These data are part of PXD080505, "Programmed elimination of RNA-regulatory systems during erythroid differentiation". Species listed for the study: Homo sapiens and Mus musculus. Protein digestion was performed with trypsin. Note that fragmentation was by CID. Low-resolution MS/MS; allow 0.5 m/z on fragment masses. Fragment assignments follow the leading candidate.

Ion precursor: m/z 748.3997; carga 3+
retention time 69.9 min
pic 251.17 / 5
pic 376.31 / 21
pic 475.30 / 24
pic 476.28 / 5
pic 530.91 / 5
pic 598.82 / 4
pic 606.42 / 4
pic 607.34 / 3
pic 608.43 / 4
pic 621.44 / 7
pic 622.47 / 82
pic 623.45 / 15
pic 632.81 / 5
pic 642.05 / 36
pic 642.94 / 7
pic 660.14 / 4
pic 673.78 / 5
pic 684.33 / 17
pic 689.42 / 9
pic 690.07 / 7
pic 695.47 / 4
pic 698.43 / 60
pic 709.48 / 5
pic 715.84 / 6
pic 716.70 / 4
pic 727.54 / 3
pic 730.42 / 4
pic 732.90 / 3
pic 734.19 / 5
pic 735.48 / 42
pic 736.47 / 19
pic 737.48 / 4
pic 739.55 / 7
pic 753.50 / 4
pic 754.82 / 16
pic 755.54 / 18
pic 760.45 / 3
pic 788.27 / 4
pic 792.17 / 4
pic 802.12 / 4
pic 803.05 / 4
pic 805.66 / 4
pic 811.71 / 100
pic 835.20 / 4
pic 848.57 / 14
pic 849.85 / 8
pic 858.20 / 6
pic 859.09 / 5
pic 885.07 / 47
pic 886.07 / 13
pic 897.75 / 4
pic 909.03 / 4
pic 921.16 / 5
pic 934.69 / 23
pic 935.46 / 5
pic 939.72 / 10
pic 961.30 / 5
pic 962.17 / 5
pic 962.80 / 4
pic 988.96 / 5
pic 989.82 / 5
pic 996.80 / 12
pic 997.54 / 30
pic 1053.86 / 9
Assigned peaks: y1 +K[TMT6plex] 376.31 | y2 +V 475.30 | y3 +F 622.47 | y4 +I 735.48 | y5 +L 848.57 | y13²⁺ 939.72 | y14²⁺ +D 996.80 | y15²⁺ +L 1053.86 | b2 +HL 251.17 | b6 788.27 | b10²⁺ 642.05 | b11²⁺ +L 698.43 | b12²⁺ +L 754.82 | b13²⁺ +I 811.71 | b14²⁺ +F 885.07 | b15²⁺ +V 934.69 | b11-H2O²⁺ 689.42 | y2+i 476.28 | y3+i 623.45 | y4+i 736.47
Peptide candidates:
  HLDYMQQNHDLLIFVK[TMT6plex] - very strong
Modifications: a TMT 6/10/11-plex tag on K16
Calculated mass: 2242.1771 Da
Bonds covered: 10 of 15
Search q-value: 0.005
Precursor neutral mass: 2242.177 Da